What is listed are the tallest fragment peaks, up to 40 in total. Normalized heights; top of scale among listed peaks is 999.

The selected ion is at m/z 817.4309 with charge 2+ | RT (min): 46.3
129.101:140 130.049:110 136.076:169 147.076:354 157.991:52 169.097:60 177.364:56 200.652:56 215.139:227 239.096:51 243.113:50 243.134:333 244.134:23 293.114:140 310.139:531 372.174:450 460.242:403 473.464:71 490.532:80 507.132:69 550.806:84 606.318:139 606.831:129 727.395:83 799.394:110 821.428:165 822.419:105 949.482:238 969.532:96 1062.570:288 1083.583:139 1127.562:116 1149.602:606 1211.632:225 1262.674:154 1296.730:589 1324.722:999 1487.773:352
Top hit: LEEISLQRNQIYQ (99%)
Modifications: none | Formula: C71H116N20O24 | Monoisotopic mass: 1632.8471 Da | Mass error: +0.1 ppm | Intensity explained: 78% | Cleavages seen: 11 of 12 | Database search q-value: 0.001 | Species: Homo sapiens | Measured neutral mass: 1632.847 Da | Order not shown by the fragments: L1-E2
Peak assignments: 130.049 -> y1-NH3; 136.076 -> Imm-Y; 147.076 -> y1; 215.139 -> a2; 243.134 -> b2; 293.114 -> y2-NH3; 310.139 -> y2; 372.174 -> b3; 606.318 -> b10++; 821.428 -> y6; 949.482 -> y7; 969.532 -> b8; 1062.570 -> y8; 1083.583 -> b9; 1149.602 -> y9; 1211.632 -> b10; 1262.674 -> y10; 1296.730 -> a11; 1324.722 -> b11; 1487.773 -> b12

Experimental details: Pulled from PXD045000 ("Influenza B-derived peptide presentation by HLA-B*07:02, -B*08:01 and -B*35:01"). Source organism: Homo sapiens. Conditions of this sample: strain: C1R.B*07:02; material: B-lymphoblastoid cells; genotype: transfected with HLA-B*07:02; treatment: uninfected; extract: HLA class I peptides immunopurified with W6/32 antibody; fraction: pool 7. Note that the peptides were measured with no protease digestion. Acquisition was done on Q Exactive.